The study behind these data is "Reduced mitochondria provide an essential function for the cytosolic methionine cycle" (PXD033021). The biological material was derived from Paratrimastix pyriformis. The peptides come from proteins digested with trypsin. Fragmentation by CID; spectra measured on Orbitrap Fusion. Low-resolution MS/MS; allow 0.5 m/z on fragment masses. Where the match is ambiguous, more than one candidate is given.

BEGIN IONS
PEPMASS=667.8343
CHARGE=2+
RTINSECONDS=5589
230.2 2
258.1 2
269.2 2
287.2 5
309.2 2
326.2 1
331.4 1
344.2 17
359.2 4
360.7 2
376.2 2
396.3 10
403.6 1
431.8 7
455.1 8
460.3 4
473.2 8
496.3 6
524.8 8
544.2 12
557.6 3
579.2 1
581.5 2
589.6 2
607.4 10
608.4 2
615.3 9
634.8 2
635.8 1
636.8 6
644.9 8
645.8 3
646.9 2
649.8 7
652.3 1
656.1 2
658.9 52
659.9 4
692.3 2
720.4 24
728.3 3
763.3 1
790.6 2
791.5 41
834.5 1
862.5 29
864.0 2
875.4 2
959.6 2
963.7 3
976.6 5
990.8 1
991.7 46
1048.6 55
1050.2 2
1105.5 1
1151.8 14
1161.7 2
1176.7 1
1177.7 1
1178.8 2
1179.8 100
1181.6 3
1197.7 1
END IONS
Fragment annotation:
287.2  y2
344.2  y3
473.2  y4
544.2  y5
615.3  y6
728.3  y7
976.6  y9
359.2  b1
460.3  b2
607.4  b3
720.4  b4
791.5  b5
862.5  b6
991.7  b7
1048.6  b8
1179.8  b9
269.2  y2-H2O
455.1  y4-H2O
963.7  a7
658.9  p-H2O²⁺
608.4  b3 M+1
First choice: [TMT6plex]-ETFLAAEGMH
Reliability: 99%
Monoisotopic mass: 1333.6539 Da
Explained intensity: 77%
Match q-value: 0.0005
Precursor neutral mass: 1333.654 Da
Order not fixed by the main ion series: none